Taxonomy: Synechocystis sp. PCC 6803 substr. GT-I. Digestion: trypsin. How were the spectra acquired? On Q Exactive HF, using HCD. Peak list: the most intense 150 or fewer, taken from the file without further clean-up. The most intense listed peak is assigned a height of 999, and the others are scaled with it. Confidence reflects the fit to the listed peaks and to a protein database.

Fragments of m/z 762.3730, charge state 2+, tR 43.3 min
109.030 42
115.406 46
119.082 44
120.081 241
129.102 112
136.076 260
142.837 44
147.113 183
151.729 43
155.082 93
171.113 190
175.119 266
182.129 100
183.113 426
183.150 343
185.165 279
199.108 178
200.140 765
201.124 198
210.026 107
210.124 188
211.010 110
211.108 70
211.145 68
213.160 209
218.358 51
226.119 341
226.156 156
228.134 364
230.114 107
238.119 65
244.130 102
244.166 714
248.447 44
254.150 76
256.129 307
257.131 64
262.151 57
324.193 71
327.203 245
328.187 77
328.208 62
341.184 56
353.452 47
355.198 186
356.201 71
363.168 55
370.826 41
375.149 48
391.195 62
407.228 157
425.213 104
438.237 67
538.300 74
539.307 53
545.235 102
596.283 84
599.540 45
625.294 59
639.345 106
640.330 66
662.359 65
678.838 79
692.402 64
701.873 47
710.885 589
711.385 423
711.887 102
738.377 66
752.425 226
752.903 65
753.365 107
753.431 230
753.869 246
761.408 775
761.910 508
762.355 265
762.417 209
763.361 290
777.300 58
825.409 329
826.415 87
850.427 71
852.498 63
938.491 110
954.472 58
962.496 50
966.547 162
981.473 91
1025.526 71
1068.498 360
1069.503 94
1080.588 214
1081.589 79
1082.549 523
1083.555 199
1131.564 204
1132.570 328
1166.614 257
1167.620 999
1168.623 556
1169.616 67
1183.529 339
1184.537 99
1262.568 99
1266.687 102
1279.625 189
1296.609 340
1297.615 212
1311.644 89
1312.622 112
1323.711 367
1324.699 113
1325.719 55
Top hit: QVIDSMTDNLYPK
Est. probability: 0.99
Chemical formula: C66H106N16O23S
Precursor mass error: -1.5 ppm
Intensity explained: 25%
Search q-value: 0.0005
Taxon: Synechocystis sp.
Observed mass: 1522.731 Da
Stretches of unproven order: Q1-V2, T7-L10
Fragment annotation:
147.113 → y1
244.166 → y2
407.228 → y3
850.427 → y7
981.473 → y8
1068.498 → y9
1183.529 → y10
1296.609 → y11
228.134 → b2
129.102 → y1-H2O
226.156 → y2-H2O
210.124 → b2-H2O
211.108 → b2-NH3
324.193 → b3-NH3
438.237 → b4-H2O
1262.568 → b11-H2O
200.140 → a2
753.365 → precursor-H2O²⁺
328.187 → VID internal
391.195 → NLY internal
136.076 → imm Y
1069.503 → y9 isotope
1184.537 → y10 isotope
1297.615 → y11 isotope